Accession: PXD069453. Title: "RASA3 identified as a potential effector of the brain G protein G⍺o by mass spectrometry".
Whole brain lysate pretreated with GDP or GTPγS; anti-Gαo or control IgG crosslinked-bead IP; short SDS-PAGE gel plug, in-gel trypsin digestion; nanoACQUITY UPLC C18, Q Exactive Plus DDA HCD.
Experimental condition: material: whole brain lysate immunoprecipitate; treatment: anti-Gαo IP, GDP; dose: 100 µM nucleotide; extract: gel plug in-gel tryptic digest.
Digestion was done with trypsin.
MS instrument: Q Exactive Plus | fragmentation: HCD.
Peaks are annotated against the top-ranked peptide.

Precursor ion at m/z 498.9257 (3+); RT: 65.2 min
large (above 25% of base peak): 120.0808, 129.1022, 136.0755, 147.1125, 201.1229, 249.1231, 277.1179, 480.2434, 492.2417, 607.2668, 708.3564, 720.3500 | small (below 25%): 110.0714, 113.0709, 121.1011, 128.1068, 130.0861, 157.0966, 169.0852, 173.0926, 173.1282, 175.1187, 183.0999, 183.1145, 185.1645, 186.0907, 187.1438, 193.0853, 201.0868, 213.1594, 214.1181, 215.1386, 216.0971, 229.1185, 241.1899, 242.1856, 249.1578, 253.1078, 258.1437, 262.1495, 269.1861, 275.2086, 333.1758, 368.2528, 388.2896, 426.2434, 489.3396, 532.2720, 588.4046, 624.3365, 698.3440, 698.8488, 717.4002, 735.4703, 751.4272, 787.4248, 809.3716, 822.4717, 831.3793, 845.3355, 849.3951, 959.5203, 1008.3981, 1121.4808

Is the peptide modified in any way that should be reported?
None to report.

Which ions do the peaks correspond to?
y1 +K 147.1125; y2 +K 275.2086; y3 +L 388.2896; y6 +AEY 751.4272; y7 +A 822.4717; y8 +H 959.5203; y12^2 698.3440; b2 +VG 157.0966; y1-NH3 130.0861; a2 129.1022; imm. H 110.0714; imm. Y 136.0755; y12^2+i 698.8488

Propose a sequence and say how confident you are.
VGDYTHAAEYLKK
Probability correct: 0.99